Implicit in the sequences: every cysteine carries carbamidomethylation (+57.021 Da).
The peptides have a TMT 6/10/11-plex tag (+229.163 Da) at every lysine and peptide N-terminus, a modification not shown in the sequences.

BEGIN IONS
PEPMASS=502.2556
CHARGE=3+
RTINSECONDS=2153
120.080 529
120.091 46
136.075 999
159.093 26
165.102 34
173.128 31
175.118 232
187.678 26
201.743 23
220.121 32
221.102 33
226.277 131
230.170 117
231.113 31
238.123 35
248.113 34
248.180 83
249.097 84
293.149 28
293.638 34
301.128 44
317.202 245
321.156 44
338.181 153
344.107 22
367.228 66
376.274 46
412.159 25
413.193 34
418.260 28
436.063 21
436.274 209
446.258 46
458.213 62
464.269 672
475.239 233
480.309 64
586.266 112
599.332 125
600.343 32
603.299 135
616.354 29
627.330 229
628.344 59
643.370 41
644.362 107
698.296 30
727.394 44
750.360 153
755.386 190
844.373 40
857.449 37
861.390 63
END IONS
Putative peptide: SFYQFQHYR
Probability correct: 0.99
Chemical formula: C69[13C]4H98N17[15N]O17; Theoretical neutral mass: 1503.7462 Da; Precursor error: -0.8 ppm; Share of listed intensity explained: 79%; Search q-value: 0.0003; Protein match: Exosome RNA helicase MTR4 (MTREX, P42285); Residues: 588-596; Taxon: Homo sapiens; Observed mass: 1503.745 Da
Explained peaks: {"120.080": "immonium F", "136.075": "immonium Y", "175.118": "y1", "230.170": "tag ion", "238.123": "y3++", "293.638": "y4-NH3++", "301.128": "int(HY)", "317.202": "b1", "321.156": "y2-NH3", "338.181": "y2", "413.193": "int(FQH)", "436.274": "a2", "446.258": "b2-H2O", "458.213": "y3-NH3", "464.269": "b2", "475.239": "y3", "586.266": "y4-NH3", "599.332": "a3", "603.299": "y4", "627.330": "b3", "727.394": "a4", "750.360": "y5", "755.386": "b4", "861.390": "y6-NH3"}

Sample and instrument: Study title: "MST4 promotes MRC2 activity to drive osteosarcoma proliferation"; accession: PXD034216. Species: Homo sapiens. Recorded for this sample: strain: SaOS-2; material: osteosarcoma cells; tmt mix: MST4 overexpression and empty vector control, three replicates each. Peptides were produced with trypsin as the protease. These are HCD spectra acquired on Orbitrap Fusion.